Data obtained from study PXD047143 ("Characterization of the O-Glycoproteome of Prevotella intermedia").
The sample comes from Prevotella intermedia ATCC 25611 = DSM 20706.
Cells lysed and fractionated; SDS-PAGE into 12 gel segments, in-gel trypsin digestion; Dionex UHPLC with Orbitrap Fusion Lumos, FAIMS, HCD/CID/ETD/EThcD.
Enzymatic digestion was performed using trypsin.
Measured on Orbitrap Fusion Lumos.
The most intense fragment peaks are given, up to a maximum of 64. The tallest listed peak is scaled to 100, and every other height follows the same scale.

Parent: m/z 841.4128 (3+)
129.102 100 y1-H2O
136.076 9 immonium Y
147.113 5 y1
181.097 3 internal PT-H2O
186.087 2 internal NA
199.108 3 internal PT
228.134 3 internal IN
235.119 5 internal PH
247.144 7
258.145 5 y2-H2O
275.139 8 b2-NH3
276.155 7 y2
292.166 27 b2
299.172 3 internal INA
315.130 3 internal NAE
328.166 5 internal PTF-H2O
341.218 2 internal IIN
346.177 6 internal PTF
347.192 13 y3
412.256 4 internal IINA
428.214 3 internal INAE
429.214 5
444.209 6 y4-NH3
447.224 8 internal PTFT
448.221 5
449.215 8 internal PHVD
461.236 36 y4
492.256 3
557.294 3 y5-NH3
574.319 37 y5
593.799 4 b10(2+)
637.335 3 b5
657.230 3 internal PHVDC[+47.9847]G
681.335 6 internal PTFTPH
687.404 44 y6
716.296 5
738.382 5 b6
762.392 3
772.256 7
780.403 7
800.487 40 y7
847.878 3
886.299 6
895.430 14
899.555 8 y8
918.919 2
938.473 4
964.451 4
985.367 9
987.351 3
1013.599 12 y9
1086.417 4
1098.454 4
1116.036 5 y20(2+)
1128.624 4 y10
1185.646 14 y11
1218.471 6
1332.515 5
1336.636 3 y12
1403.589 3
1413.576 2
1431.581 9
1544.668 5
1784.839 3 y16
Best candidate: YKPTFTPHVDC[+47.9847]GDNVIIINAEK, 90%
Modifications: trioxidation on C11; Elemental formula: C111H172N28O37S; Theoretical neutral mass: 2521.2159 Da; From protein: Large ribosomal subunit protein uL13 (rplM, A0A0H5AZI5); Location: 45-66; Taxon: Prevotella intermedia